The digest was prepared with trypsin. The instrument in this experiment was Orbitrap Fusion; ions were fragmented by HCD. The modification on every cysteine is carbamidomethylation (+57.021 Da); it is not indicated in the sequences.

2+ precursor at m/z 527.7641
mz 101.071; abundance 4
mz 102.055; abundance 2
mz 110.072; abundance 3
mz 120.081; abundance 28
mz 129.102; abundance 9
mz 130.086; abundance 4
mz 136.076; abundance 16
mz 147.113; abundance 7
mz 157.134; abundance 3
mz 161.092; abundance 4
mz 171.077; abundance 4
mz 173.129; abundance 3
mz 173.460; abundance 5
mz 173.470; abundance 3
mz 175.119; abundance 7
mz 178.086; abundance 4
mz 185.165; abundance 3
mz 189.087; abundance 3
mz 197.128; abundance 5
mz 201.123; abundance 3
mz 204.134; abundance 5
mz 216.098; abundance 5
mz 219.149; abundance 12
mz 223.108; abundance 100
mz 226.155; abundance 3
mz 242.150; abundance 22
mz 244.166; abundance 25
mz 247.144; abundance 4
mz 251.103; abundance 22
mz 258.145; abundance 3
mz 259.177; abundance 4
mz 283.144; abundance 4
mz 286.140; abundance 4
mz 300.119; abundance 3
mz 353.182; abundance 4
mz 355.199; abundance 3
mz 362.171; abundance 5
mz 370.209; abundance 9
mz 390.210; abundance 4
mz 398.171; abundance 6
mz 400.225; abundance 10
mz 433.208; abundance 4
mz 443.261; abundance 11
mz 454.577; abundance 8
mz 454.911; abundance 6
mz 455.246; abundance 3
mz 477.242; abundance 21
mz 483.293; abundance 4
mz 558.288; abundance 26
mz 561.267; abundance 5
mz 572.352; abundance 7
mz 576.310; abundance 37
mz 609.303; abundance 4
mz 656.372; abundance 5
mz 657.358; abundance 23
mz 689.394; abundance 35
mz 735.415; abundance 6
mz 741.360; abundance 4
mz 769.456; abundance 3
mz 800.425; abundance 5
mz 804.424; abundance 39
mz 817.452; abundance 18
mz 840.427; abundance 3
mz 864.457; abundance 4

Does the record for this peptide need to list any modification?
None.

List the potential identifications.
SYFVDAQPK
Posterior probability: 99%

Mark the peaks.
ion	m/z
a2+	223.108
y7+	804.424
imm(F)	120.081
y5+	558.288
y2+	244.166
y6+	657.358
b2+	251.103
imm(Y)	136.076
int. FV-CO	219.149
y4+	443.261
y1-H2O+	129.102
y1+	147.113
b3+	398.171
int. FVD	362.171
int. FV	247.144
imm(Q)	101.071
int. VDA	286.140
y1-NH3+	130.086
int. FVDA	433.208
y2-H2O+	226.155
y3-NH3+	355.199

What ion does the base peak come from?
Peak at m/z 223.108, assigned a2+: the first 2 residues (SY), charge 1+, minus CO.

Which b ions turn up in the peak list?
b2 and b3.

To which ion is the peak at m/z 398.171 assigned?
The ion observed at m/z 398.171 is b3+. It represents the first 3 residues (SYF), charge 1+.